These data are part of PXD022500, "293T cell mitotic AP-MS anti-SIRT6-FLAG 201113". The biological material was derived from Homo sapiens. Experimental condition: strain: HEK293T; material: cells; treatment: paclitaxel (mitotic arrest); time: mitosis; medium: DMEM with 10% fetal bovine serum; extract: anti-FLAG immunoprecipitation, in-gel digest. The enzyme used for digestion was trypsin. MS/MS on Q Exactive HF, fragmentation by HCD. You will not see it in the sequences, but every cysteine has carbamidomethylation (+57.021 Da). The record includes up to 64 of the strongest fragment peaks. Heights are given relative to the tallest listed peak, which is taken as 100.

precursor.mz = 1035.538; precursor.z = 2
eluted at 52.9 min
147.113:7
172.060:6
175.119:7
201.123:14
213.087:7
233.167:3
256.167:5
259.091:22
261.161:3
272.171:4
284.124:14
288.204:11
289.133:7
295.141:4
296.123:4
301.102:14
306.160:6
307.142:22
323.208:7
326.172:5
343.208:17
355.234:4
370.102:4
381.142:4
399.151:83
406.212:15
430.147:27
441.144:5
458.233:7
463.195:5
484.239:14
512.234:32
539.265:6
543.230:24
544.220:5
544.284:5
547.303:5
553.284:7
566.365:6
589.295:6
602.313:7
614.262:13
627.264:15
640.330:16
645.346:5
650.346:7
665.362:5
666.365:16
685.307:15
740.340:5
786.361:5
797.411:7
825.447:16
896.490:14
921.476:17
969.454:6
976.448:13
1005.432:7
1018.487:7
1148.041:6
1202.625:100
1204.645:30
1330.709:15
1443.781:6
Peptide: DLPDADIKPPENVLFVCK (prob. 0.99)
Modifications: only the fixed ones
Elemental formula: C93H148N22O29S
Calculated monoisotopic mass: 2069.0503 Da
Intensity explained: 53%
Backbone bonds with an ion: 11 of 17
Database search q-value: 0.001
From protein: Peptidyl-prolyl cis-trans isomerase-like 4 (PPIL4, Q8WUA2)
Position in protein: 229-246
Precursor neutral mass: 2069.061 Da
Termini: one end was not made by the enzyme
Labelled peaks: 147.113 y(1)+ | 201.123 a(2)+ | 284.124 int. PDA | 289.133 y(2)-H2O+ | 307.142 y(2)+ | 323.208 int. KPP | 326.172 b(3)+ | 399.151 int. PDAD | 406.212 y(3)+ | 484.239 a(5)+ | 512.234 b(5)+ | 544.284 y(9)-H2O++ | 553.284 y(4)+ | 627.264 b(6)+ | 640.330 int. PDADIK | 650.346 int. PPENVL | 666.365 y(5)+ | 740.340 b(7)+ | 921.476 y(16)++ | 1202.625 y(10)+ | 1330.709 y(11)+ | 1443.781 y(12)+